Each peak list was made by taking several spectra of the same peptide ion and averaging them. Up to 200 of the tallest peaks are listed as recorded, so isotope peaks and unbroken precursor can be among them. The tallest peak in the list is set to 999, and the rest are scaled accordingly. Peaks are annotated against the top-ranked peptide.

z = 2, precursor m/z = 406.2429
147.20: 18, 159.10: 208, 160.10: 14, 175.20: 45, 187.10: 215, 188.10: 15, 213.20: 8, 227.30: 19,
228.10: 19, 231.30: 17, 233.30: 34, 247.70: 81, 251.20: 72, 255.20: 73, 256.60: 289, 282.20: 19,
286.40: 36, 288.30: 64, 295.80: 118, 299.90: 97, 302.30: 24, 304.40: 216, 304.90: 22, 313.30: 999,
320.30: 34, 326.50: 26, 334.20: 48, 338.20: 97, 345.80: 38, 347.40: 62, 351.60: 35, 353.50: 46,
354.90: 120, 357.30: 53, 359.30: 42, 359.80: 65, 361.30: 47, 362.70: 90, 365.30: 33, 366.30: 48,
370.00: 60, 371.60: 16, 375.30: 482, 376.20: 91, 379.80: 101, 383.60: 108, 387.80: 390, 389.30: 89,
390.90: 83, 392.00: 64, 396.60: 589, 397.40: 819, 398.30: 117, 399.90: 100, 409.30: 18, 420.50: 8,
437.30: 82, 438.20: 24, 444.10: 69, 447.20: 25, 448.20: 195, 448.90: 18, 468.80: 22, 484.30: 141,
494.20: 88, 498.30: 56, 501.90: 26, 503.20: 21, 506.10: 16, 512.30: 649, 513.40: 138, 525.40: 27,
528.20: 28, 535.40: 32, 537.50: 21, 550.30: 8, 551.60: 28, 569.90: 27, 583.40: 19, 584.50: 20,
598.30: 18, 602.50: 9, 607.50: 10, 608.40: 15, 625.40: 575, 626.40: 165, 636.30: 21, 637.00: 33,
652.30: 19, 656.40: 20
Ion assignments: a2 = 159.10, y1 = 175.20, b2 = 187.10, y4++ = 256.60, y2 = 288.30, y5++ = 313.30, y6++ = 362.70, y3 = 375.30, y3 M+1 = 376.20, parent-H2O++ = 397.40, b4 = 437.30, b4 M+1 = 438.20, y4 = 512.30, y4 M+1 = 513.40, y5 = 625.40, y5 M+1 = 626.40
Match: SVLHSLR
Estimated confidence: 99%
Mods: none
Explained intensity: 52%
Backbone bonds with an ion: 6 of 6
From protein: Large ribosomal subunit protein uL30m (mrpl33, O59856)
Location: 21-27
Protein's organism: Schizosaccharomyces pombe

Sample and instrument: The sample material stems from Schizosaccharomyces pombe. Fragmentation technique: CID. The fragment scans are low resolution (about ±0.5 m/z).